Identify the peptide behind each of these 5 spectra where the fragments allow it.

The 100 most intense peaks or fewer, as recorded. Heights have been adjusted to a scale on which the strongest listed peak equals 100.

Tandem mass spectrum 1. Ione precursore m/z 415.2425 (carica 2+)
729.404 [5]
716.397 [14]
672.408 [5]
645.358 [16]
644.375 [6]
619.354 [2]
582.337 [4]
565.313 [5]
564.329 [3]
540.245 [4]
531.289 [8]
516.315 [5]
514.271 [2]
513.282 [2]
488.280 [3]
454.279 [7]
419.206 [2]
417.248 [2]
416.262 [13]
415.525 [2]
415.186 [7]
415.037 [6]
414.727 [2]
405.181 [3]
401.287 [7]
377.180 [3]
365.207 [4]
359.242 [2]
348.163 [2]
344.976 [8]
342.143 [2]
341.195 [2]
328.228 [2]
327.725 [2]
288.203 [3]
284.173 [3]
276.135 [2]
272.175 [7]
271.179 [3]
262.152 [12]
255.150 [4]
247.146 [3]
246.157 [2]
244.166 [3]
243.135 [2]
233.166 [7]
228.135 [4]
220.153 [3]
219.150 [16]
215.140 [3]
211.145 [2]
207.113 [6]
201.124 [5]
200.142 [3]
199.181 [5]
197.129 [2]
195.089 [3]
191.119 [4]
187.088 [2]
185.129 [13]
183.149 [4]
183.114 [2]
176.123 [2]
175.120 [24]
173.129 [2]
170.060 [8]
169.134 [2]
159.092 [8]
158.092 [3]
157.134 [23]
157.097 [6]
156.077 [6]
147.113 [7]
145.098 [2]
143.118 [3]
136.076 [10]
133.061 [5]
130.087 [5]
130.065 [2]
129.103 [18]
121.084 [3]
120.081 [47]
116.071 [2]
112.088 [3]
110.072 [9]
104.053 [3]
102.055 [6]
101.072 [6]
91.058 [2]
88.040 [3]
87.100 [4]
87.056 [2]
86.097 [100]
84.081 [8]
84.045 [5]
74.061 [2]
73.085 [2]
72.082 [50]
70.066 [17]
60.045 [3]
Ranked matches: {"SRPLEAR as its M+1 isotope": "20%", "LAEEVLR": "15%"}
The fragments do not clearly separate these candidates.
Ions assigned (best match): 60.045 a1, 70.066 immonium P, 84.045 immonium E-18, 86.097 immonium L/I, 87.100 immonium L/I isotope, 102.055 immonium E, 112.088 immonium R-17, 158.092 y1-17, 175.120 y1, 176.123 y1 isotope, 246.157 y2, 341.195 b3, 454.279 b4, 488.280 y4, 565.313 b5-18

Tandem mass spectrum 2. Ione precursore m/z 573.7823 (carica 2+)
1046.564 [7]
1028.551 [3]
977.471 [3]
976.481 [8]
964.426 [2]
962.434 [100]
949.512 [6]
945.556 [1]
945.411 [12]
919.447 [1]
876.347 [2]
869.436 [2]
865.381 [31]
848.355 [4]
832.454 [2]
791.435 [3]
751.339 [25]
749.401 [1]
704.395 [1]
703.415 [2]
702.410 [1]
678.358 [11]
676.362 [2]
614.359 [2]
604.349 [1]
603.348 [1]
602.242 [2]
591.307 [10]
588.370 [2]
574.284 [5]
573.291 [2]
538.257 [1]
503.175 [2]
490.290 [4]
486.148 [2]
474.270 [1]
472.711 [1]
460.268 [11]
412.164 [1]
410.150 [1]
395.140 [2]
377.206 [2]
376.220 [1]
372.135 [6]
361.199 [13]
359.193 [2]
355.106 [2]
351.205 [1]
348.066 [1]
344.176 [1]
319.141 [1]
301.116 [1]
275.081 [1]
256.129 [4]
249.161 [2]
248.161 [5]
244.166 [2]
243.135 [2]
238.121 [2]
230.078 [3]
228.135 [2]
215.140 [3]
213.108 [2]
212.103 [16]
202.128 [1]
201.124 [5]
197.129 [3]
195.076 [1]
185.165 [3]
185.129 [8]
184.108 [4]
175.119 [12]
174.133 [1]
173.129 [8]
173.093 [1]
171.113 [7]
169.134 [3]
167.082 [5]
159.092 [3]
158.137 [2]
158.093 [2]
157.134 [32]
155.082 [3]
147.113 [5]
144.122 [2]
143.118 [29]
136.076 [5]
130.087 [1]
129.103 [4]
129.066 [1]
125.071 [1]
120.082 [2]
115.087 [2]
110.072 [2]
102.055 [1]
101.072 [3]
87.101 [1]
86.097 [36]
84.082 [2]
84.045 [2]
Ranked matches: {"ALPNC(+57.02)MVWR": "99%"}
Explained intensity: 60%; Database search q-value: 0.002; Order not shown by the fragments: A1-L2
Ions assigned: 86.097 immonium L/I, 87.101 immonium L/I isotope, 157.134 a2, 158.093 y1-17, 158.137 a2 isotope, 159.092 immonium W, 175.119 y1, 184.108 internal PN-28, 185.129 b2, 212.103 internal PN, 213.108 internal PN isotope, 275.081 internal NC(+57.02), 344.176 y2-17, 361.199 y2, 372.135 internal PNC(+57.02), 460.268 y3, 503.175 internal PNC(+57.02)M, 591.307 y4, 602.242 internal PNC(+57.02)MV, 751.339 y5, 848.355 y6-17, 865.381 y6, 945.411 y7-17, 962.434 y7

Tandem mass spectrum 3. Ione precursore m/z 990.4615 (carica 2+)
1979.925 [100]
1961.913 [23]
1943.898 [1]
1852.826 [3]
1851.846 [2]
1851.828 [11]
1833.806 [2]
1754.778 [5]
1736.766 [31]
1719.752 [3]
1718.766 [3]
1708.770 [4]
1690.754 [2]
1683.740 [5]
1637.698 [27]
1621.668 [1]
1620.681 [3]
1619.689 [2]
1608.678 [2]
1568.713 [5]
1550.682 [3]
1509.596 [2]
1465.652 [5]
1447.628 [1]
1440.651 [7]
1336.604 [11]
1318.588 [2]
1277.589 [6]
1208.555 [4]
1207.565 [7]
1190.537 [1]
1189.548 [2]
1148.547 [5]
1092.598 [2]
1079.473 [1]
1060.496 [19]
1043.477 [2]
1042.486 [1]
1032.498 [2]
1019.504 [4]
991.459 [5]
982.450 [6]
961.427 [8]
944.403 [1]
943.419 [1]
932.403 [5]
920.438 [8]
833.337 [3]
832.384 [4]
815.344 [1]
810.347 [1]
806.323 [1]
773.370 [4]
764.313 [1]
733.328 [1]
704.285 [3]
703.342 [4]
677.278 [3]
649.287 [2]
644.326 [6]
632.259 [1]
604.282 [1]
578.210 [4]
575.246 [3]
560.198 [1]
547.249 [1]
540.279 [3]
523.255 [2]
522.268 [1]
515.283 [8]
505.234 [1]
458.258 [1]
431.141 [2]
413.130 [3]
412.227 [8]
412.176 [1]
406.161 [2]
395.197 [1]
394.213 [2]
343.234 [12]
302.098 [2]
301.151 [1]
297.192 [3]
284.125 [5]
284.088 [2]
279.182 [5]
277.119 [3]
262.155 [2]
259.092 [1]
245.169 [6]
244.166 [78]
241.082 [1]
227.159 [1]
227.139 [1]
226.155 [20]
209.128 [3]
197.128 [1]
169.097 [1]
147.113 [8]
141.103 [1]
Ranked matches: {"KPADQYEEVFEEGDVPK": "99%"}
Explained intensity: 84%; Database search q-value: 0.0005; Order not shown by the fragments: none
Ions assigned: 141.103 internal PA-28, 147.113 y1, 169.097 internal PA, 197.128 internal VP, 209.128 b2-17, 226.155 b2, 227.139 y2-17, 227.159 b2 isotope, 241.082 internal EE-18, 244.166 y2, 245.169 y2 isotope, 259.092 internal EE, 277.119 internal FE, 279.182 b3-18, 284.088 internal EGD-18, 284.125 internal PAD, 297.192 b3, 302.098 internal EGD, 343.234 y3, 394.213 b4-18, 395.197 b4-17, 406.161 internal FEE, 431.141 internal EEGD, 458.258 y4, 505.234 internal EEVF, 515.283 y5, 522.268 b5-18, 523.255 b5-17, 540.279 b5, 575.246 internal PADQY, 604.282 b10^2+, 644.326 y6, 703.342 b6, 704.285 internal PADQYE, 733.328 b12^2+, 773.370 y7, 810.347 b14-18^2+, 832.384 b7, 920.438 y8, 943.419 b8-18, 944.403 b8-17, 961.427 b8, 1019.504 y9, 1032.498 a9, 1042.486 b9-18, 1043.477 b9-17, 1060.496 b9, 1148.547 y10, 1189.548 b10-18, 1190.537 b10-17, 1207.565 b10, 1277.589 y11, 1318.588 b11-18, 1336.604 b11, 1440.651 y12, 1447.628 b12-18, 1465.652 b12, 1568.713 y13, 1619.689 b14-18, 1620.681 b14-17, 1637.698 b14, 1683.740 y14, 1708.770 a15, 1718.766 b15-18, 1719.752 b15-17, 1736.766 b15, 1754.778 y15, 1833.806 b16, 1851.828 y16, 1852.826 y16 isotope, 1979.925 p

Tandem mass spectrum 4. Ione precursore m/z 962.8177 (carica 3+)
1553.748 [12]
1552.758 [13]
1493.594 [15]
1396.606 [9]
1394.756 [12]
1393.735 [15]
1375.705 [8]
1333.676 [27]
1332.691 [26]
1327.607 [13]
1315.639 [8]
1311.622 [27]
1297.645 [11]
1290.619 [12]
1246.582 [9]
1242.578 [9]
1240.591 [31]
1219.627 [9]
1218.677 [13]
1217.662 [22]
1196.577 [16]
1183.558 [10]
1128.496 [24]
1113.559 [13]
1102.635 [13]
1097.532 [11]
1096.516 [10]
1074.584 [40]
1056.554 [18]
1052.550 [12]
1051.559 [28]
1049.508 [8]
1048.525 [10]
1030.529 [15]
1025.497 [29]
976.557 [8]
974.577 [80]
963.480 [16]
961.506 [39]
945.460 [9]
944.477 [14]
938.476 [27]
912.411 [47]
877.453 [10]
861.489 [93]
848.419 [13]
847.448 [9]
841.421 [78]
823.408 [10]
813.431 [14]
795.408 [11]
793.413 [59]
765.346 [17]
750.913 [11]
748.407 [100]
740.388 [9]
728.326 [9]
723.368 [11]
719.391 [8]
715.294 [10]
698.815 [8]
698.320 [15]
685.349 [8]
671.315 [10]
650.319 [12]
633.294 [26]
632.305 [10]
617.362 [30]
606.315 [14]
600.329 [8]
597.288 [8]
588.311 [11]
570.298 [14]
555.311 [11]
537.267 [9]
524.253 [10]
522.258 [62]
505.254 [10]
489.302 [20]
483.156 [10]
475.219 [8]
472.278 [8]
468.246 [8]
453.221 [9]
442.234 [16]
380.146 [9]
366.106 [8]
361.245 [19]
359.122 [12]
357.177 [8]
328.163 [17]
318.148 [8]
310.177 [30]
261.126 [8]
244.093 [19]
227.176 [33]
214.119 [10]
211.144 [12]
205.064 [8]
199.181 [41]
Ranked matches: {"LLYDTLQNILM(+15.99)GYDN(+0.98)QIIMQQTLK": "95%"}
Explained intensity: 38%; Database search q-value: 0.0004; Order not shown by the fragments: Y3-T5, N8-I9, L10-M11, G12-Y13, T22-K24
Ions assigned: 199.181 a2, 227.176 b2, 318.148 internal LM(+15.99)G, 357.177 internal N(+0.98)QI, 359.122 internal DN(+0.98)Q, 361.245 y3, 380.146 internal YDT, 472.278 y4-17, 483.156 internal M(+15.99)GYD, 489.302 y4, 588.311 b5-18, 600.329 y5-17, 606.315 b5, 617.362 y5, 719.391 b6, 748.407 y6, 847.448 b7, 861.489 y7, 944.477 b8-17, 974.577 y8, 1074.584 b9, 1102.635 y9, 1217.662 y10, 1240.591 y21-17^2+, 1315.639 y11-17, 1332.691 y11, 1552.758 y13, 1553.748 y13 isotope

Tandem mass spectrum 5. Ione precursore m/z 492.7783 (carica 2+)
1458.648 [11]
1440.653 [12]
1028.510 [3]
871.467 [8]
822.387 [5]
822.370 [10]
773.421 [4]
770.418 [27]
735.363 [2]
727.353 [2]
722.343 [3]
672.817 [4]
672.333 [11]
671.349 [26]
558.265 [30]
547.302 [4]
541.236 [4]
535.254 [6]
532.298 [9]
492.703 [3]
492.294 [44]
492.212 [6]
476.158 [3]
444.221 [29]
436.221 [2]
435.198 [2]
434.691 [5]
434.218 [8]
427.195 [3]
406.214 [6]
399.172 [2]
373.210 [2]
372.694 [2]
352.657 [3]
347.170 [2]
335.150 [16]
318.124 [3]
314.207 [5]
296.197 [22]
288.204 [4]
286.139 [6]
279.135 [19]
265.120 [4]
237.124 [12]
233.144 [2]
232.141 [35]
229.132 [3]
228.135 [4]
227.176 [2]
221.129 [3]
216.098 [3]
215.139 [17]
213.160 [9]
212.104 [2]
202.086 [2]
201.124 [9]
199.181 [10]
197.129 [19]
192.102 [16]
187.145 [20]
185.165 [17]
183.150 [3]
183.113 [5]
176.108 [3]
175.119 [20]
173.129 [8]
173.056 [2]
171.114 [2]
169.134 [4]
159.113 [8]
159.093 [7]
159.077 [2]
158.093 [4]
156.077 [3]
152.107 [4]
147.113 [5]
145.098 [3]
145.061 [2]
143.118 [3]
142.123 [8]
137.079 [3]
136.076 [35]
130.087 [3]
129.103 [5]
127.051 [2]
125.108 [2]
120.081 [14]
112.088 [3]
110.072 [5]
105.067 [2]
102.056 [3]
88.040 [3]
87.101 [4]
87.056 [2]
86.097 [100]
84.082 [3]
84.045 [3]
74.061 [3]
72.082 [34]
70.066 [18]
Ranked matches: {"LTVLNPN(+0.98)GR": "98%"}
Explained intensity: 55%; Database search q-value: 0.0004; Order not shown by the fragments: none
Ions assigned: 70.066 immonium P, 72.082 immonium V, 74.061 immonium T, 86.097 immonium L/I, 87.056 immonium N, 87.101 immonium L/I isotope, 112.088 immonium R-17, 145.061 internal N(+0.98)G-28, 158.093 y1-17, 173.056 internal N(+0.98)G, 173.129 internal TV-28, 175.119 y1, 183.113 internal TV-18, 185.165 internal VL-28, 187.145 a2, 197.129 b2-18, 201.124 internal TV, 212.104 internal NP, 213.160 internal VL, 215.139 b2, 228.135 internal LN, 232.141 y2, 233.144 y2 isotope, 296.197 b3-18, 314.207 b3, 347.170 y3, 427.195 y4-17, 444.221 y4, 541.236 y5-17, 558.265 y5, 671.349 y6, 770.418 y7, 871.467 y8

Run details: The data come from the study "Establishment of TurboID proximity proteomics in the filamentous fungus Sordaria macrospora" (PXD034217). organism=Sordaria macrospora. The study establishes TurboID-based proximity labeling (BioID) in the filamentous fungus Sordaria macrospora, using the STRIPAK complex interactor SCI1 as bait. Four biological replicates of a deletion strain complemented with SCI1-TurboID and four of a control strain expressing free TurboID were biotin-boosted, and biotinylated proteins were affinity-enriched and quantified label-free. The proteins were cleaved with trypsin. The instrument in this experiment was Q Exactive HF. Fragments with a clear isotope pattern were recalculated as singly charged ions.